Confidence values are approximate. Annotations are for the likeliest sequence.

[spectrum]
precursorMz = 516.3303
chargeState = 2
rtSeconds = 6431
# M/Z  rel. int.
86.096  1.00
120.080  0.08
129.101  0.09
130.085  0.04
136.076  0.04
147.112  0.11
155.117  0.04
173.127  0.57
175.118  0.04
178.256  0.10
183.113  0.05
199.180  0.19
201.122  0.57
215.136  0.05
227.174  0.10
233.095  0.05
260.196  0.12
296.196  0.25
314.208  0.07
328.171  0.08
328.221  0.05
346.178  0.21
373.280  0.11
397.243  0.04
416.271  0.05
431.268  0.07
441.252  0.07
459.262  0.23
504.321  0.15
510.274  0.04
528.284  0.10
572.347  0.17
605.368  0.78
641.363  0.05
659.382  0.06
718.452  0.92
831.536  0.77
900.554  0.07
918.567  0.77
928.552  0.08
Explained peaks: 86.096 [Imm-L/I]; 129.101 [y1-H2O]; 130.085 [y1-NH3]; 147.112 [y1]; 173.127 [a2]; 183.113 [b2-H2O]; 199.180 [int. II-CO]; 201.122 [b2]; 215.136 [int. IT]; 227.174 [int. II]; 233.095 [int. TM]; 260.196 [y2]; 296.196 [b3-H2O]; 314.208 [b3]; 328.171 [int. ITM-H2O]; 328.221 [int. IIT]; 346.178 [int. ITM]; 373.280 [y3]; 416.271 [y7++]; 459.262 [int. IITM]; 504.321 [y4]; 605.368 [y5]; 641.363 [b6-H2O]; 659.382 [b6]; 718.452 [y6]; 831.536 [y7]; 900.554 [y8-H2O]; 918.567 [y8]
Best hit: LSIITMLIK [very high]
Elemental formula: C48H90N10O12S
Calculated monoisotopic mass: 1030.6460 Da
Error: +0.0 ppm
Matched intensity: 90%
Backbone bonds with an ion: 8 of 8
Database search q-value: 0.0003
Observed mass: 1030.646 Da
Order not fixed by the main ion series: none

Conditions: Conditions of this sample: organism: Saccharomyces cerevisiae. The proteins underwent trypsin digestion. Fragmentation = HCD.